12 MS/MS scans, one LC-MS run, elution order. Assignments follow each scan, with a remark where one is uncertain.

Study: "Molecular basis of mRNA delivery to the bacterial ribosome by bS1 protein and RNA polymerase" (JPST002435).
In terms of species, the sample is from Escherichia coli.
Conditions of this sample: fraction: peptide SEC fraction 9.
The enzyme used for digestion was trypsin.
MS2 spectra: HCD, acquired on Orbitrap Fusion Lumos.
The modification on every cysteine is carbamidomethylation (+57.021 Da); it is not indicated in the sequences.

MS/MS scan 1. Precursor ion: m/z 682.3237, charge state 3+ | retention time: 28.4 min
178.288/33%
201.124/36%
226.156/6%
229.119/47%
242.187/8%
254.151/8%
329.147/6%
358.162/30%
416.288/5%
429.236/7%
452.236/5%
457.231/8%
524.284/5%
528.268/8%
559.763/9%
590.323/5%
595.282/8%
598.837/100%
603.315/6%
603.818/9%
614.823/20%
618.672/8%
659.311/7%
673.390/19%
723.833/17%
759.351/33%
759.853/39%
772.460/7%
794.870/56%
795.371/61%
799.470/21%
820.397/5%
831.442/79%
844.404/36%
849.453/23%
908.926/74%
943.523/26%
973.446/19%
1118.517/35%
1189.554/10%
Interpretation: VEEVAAEQAPNDEKEMGAK
Estimated probability: 0.99
Chemical formula: C84H137N23O34S; Theoretical neutral mass: 2043.9419 Da; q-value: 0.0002; Protein's organism: Escherichia coli
Ion assignments:
201.124  a2
229.119  b2
329.147  int(AEQ)
358.162  b3
429.236  a4
457.231  b4
528.268  b5
559.763  y10^2+
595.282  y11^2+
659.311  y12^2+
723.833  y13^2+
759.351  y14^2+
759.853  y14^2+ 13C
794.870  y15^2+
795.371  y15^2+ 13C
844.404  y16^2+
908.926  y17^2+
973.446  y18^2+
1118.517  y10
1189.554  y11

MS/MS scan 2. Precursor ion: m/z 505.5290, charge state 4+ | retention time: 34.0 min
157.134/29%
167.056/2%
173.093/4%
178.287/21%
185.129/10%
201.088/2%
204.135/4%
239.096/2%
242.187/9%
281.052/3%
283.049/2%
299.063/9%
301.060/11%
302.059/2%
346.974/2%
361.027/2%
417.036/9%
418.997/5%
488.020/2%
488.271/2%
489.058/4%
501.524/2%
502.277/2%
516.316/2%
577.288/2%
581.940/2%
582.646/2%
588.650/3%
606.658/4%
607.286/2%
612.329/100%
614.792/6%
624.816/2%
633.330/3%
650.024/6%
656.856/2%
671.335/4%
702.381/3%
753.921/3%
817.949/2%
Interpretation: AIAEQLKYTGNKDAAAAVGK
Estimated probability: 0.90
Chemical formula: C88H147N25O29; Theoretical neutral mass: 2018.0797 Da; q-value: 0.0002; Protein's organism: Escherichia coli
Ion assignments:
157.134  a2
173.093  int(AE-CO)
185.129  b2
201.088  int(AE)
204.135  y2
242.187  int(LK)
516.316  y6
588.650  y17^3+
612.329  y18^3+
624.816  y13-NH3^2+
633.330  y13^2+
650.024  y19^3+
702.381  y8
753.921  y15^2+
817.949  y16^2+

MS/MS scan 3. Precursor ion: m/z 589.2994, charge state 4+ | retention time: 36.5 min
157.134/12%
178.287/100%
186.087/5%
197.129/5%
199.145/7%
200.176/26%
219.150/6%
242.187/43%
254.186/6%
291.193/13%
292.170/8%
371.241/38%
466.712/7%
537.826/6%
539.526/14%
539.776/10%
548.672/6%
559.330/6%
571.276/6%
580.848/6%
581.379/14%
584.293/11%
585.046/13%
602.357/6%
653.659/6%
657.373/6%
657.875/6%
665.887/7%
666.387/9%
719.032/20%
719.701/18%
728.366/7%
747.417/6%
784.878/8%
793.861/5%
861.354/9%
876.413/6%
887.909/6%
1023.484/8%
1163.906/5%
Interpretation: AQHYTEMYQQHLDKPIPVR
Estimated probability: 0.90
Chemical formula: C105H160N30O30S; Theoretical neutral mass: 2353.1637 Da; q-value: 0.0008; Protein's organism: Escherichia coli
Ion assignments:
291.193  y5^2+
371.241  y3
537.826  y9^2+
539.526  y17^4+
539.776  y17^4+ 13C
581.379  y5
585.046  p-NH3^4+
657.373  y11-NH3^2+
657.875  y11-NH3^2+ 13C
665.887  y11^2+
666.387  y11^2+ 13C
719.032  y17^3+
747.417  y12^2+
861.354  b7

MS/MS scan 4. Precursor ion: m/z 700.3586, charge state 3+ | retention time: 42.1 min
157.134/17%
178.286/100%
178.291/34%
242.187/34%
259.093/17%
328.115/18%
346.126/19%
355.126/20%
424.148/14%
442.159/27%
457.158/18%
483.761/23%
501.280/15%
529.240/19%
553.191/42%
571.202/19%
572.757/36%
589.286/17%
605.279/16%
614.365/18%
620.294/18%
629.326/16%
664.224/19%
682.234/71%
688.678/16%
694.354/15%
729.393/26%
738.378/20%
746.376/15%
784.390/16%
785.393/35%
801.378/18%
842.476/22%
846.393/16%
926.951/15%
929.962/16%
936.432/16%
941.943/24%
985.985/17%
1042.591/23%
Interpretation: KGDAAEGYHQSLIDITPQR
Estimated probability: 0.90
Chemical formula: C90H143N27O31; Theoretical neutral mass: 2098.0443 Da; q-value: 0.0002; Protein's organism: Escherichia coli
Ion assignments:
501.280  y4
529.240  b10^2+
572.757  b11^2+
614.365  y5
620.294  b12-H2O^2+
694.354  p-H2O^3+
729.393  y6
842.476  y7
985.985  y18^2+
1042.591  y9

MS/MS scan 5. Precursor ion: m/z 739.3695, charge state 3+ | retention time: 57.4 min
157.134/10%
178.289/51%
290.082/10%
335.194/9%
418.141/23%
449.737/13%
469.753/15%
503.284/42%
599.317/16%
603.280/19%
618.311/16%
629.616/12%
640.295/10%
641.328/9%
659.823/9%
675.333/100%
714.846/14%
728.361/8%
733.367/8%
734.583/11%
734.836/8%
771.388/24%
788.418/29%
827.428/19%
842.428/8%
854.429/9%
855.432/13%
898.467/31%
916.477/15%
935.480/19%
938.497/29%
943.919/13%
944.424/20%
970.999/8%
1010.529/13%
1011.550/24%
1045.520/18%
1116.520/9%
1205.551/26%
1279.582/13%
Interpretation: LVNQGESVAICEQIGDPATSK
Estimated probability: 0.99
Chemical formula: C92H154N26O35S; Theoretical neutral mass: 2215.0791 Da; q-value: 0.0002; Protein's organism: Escherichia coli
Ion assignments:
290.082  int(CE)
335.194  y3
418.141  int(CEQ)
449.737  y9-H2O^2+
503.284  y5
603.280  y11^2+
618.311  y6
641.328  b6
659.823  y12^2+
675.333  y7
728.361  b7
733.367  p-H2O^3+
771.388  y8-NH3
788.418  y8
827.428  b8
898.467  b9
916.477  y9
1011.550  b10
1045.520  y10
1205.551  y11

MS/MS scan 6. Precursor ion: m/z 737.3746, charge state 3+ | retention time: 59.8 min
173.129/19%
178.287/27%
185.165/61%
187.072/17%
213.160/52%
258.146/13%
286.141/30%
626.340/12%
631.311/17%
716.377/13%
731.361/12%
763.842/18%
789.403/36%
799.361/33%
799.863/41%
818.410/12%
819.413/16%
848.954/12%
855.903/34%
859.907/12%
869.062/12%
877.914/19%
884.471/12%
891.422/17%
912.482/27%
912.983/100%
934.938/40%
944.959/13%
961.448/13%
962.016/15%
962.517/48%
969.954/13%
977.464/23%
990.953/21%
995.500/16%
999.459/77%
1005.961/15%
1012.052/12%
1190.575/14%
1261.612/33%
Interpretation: RSVM(ox)TLFSGPTDIYSHQVR
Estimated probability: 0.60
Ion assignments:
626.340  y5
731.361  p-H2O^3+
789.403  y6
884.471  y7-H2O
995.500  b9

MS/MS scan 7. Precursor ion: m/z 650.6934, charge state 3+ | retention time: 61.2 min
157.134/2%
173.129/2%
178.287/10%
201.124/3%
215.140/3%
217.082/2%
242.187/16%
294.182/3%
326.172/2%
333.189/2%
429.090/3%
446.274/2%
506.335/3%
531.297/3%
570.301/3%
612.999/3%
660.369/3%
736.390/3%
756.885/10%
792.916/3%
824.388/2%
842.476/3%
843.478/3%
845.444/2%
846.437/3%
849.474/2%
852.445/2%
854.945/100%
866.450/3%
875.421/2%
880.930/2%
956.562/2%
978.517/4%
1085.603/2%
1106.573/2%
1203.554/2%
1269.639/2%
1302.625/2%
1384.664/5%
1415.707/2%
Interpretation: LKPVKDYQEIDDVLFK
Estimated probability: 0.99
Chemical formula: C91H144N20O27; Theoretical neutral mass: 1949.0510 Da; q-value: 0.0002; Protein's organism: Escherichia coli
Ion assignments:
242.187  b2
294.182  y2
506.335  y4
570.301  y14^3+
612.999  y15^3+
736.390  y6
756.885  y12^2+
846.437  y14-NH3^2+
849.474  y7
854.945  y14^2+
978.517  y8
1106.573  y9
1269.639  y10
1384.664  y11

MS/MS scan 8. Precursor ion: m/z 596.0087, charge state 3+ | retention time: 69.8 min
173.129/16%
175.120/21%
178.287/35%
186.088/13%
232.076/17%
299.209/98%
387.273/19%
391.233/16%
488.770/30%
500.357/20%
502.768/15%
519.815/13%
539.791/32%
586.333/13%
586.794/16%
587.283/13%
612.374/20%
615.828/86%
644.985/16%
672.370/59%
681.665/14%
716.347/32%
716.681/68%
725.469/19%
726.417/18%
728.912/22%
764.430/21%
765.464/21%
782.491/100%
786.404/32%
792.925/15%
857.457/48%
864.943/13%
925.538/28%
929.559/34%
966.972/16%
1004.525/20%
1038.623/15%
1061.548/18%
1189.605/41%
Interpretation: IKQLENMFGQPLLVR
Estimated probability: 0.99
Chemical formula: C81H136N22O21S; Theoretical neutral mass: 1784.9971 Da; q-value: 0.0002; Protein's organism: Escherichia coli
Ion assignments:
175.120  y1
186.088  int(GQ)
299.209  y5^2+
387.273  y3
500.357  y4
502.768  b8^2+
586.794  b10-NH3^2+
612.374  b5
725.469  y6
726.417  b6
765.464  y7-NH3
782.491  y7
857.457  b7
929.559  y8
1004.525  b8
1061.548  b9
1189.605  b10

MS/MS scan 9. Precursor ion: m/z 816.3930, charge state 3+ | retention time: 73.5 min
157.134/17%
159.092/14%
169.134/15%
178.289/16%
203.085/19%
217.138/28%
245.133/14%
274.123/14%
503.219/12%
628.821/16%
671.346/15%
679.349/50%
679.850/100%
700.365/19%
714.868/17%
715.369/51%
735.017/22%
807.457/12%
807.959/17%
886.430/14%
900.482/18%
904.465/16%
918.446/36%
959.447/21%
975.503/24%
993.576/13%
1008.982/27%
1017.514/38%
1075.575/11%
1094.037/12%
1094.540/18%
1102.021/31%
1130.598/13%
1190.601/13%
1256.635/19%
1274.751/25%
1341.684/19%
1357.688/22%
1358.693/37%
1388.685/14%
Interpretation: IMWVM(ox)YEHPETHFEELALR
Estimated probability: 0.60
Ion assignments:
159.092  W immonium
217.138  a2
245.133  b2
671.346  y11^2+
735.017  y17^3+
959.447  y15^2+
1008.982  y16^2+
1102.021  y17^2+
1341.684  y11

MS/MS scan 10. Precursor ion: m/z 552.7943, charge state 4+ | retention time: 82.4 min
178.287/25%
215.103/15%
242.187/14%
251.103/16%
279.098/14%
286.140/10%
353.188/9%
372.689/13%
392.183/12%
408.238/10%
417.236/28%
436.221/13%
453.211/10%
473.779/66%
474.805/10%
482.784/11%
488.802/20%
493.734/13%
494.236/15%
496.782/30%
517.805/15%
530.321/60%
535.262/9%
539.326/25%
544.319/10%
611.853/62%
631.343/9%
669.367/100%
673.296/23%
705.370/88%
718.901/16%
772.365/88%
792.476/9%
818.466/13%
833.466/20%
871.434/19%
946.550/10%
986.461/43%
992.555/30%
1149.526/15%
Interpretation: DSLHYGVVDYLIKPFQASR
Estimated probability: 0.99
Chemical formula: C102H154N26O29; Theoretical neutral mass: 2207.1375 Da; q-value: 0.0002; Protein's organism: Escherichia coli
Ion assignments:
215.103  int(VD)
242.187  int(IK)
251.103  int(DY-CO)
279.098  int(DY)
353.188  y6^2+
392.183  int(DYL)
408.238  y10^3+
417.236  y7^2+
436.221  b8^2+
453.211  b4
473.779  y8^2+
493.734  b9^2+
494.236  b9^2+ 13C
530.321  y9^2+
611.853  y10^2+
669.367  y11^2+
673.296  b6
705.370  y6
718.901  y12^2+
772.365  b7
833.466  y7
871.434  b8
946.550  y8
986.461  b9
1149.526  b10

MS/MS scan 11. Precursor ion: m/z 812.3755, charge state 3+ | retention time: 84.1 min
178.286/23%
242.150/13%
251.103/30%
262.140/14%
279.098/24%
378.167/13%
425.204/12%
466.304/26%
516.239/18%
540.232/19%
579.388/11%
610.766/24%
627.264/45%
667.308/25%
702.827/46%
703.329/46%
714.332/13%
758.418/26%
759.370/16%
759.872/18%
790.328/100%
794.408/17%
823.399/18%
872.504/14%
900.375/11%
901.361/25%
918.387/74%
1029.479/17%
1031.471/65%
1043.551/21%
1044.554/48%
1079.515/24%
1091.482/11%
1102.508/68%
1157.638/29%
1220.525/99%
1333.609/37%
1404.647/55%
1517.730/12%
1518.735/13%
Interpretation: DYVFSHLGGDEIALQYSDYDK
Estimated probability: 0.99
Chemical formula: C110H155N25O38; Theoretical neutral mass: 2434.0965 Da; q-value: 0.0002; Protein's organism: Escherichia coli
Ion assignments:
242.150  int(LQ)
251.103  a2
262.140  y2
279.098  b2
378.167  b3
425.204  y3
516.239  y8^2+
540.232  y4
610.766  b11^2+
627.264  y5
667.308  b12^2+
702.827  b13^2+
703.329  b13^2+ 13C
759.370  b14^2+
759.872  b14^2+ 13C
790.328  y6
823.399  b15^2+
900.375  y7-H2O
901.361  y7-NH3
918.387  y7
1029.479  y18^2+
1031.471  y8
1091.482  b10
1102.508  y9
1220.525  b11
1333.609  b12
1404.647  b13
1517.730  b14
1518.735  b14 13C

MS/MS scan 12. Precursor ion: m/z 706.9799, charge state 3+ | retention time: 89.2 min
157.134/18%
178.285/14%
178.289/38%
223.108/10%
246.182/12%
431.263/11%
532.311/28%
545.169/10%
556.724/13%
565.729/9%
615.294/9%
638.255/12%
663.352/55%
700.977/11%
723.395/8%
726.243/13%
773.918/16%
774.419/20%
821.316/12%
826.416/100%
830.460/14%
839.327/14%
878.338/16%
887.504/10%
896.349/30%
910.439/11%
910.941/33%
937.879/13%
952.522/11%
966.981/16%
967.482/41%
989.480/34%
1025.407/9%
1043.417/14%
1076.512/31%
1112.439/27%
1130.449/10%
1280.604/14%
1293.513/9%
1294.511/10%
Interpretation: EGTCDYLGFSYYMTNAVK
Estimated probability: 0.99
Chemical formula: C94H135N21O31S2; Theoretical neutral mass: 2117.9074 Da; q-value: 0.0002; Protein's organism: Escherichia coli
Ion assignments:
246.182  y2
431.263  y4
532.311  y5
545.169  b5-H2O
663.352  y6
700.977  p-H2O^3+
726.243  b6
821.316  b7-H2O
826.416  y7
839.327  b7
878.338  b8-H2O
896.349  b8
989.480  y8
1025.407  b9-H2O
1043.417  b9
1076.512  y9
1112.439  b10-H2O
1130.449  b10
1280.604  y11
1293.513  b11
1294.511  b11 13C